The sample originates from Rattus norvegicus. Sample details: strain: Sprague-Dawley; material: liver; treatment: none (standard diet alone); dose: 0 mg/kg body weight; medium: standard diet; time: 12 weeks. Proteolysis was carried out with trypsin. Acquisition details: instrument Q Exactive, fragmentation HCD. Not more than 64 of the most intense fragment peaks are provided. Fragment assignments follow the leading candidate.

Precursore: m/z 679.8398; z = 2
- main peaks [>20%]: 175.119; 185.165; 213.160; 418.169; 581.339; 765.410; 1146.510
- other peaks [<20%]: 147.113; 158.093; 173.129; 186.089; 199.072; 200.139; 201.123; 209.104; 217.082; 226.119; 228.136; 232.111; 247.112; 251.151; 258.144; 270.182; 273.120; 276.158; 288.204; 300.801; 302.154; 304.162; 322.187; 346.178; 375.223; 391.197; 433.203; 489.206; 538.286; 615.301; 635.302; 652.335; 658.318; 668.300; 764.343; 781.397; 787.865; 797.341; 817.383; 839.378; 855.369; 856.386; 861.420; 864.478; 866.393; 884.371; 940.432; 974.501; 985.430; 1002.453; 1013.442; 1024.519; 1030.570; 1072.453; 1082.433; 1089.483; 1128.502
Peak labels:
ion	m/z
a2	185.17
y11	1146.51
b2	213.16
y3	418.17
y7	817.38
SNA internal	273.12
y4	489.21
y9-NH3	985.43
y9	1002.45
b3	270.18
y10	1089.48
y10-NH3	1072.45
y11-H2O	1128.50
LAH internal	322.19
Likeliest peptide: IVGSNASQLAHFD, secure
Mods: none
Share of listed intensity explained: 33%
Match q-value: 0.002
Protein match: Glycerol-3-phosphate dehydrogenase [NAD(+)], cytoplasmic (Gpd1, O35077)
Protein's organism: Rattus norvegicus
Neutral mass: 1357.665 Da
Specificity: one end was not made by the enzyme